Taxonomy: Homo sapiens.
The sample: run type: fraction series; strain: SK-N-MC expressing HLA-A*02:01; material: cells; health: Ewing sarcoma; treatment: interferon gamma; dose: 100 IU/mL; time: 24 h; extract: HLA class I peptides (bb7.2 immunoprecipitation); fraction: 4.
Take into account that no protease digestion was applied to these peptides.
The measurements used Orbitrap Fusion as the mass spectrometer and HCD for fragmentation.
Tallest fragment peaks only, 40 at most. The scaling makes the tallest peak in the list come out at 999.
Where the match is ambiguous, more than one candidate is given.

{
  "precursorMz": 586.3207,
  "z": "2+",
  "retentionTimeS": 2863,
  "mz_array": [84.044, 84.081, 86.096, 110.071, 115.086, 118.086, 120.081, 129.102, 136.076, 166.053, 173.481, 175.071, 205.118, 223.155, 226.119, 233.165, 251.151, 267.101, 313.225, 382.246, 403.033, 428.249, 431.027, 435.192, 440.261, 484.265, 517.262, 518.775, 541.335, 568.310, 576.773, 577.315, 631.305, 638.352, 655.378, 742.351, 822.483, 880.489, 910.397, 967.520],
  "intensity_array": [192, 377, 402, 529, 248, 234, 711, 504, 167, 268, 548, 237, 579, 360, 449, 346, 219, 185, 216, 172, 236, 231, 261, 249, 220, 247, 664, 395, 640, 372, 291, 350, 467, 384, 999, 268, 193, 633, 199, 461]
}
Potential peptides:
1. KALDINPQSSV (confidence 0.99)
Formula: C50H86N14O18 | Mass error: +2.0 ppm | Matched intensity: 55% | Cleavages seen: 7 of 10 | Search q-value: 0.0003 | Protein: Cell division cycle protein 27 homolog (CDC27, P30260) | Location: 660-670 | Organism: Homo sapiens | Observed mass: 1170.627 Da | Residues whose order the peaks leave open: K1-L3, P7-Q8
Marked peaks: 84.044 = imm Q-NH3, 84.081 = imm K-NH3, 86.096 = imm L/I, 118.086 = y1, 175.071 = int SS, 205.118 = y2, 226.119 = int PQ, 313.225 = b3, 428.249 = b4, 484.265 = b9++, 517.262 = y5, 518.775 = b10-H2O++, 541.335 = b5, 577.315 = precursor-H2O++, 631.305 = y6, 638.352 = b6-NH3, 655.378 = b6, 880.489 = b8, 967.520 = b9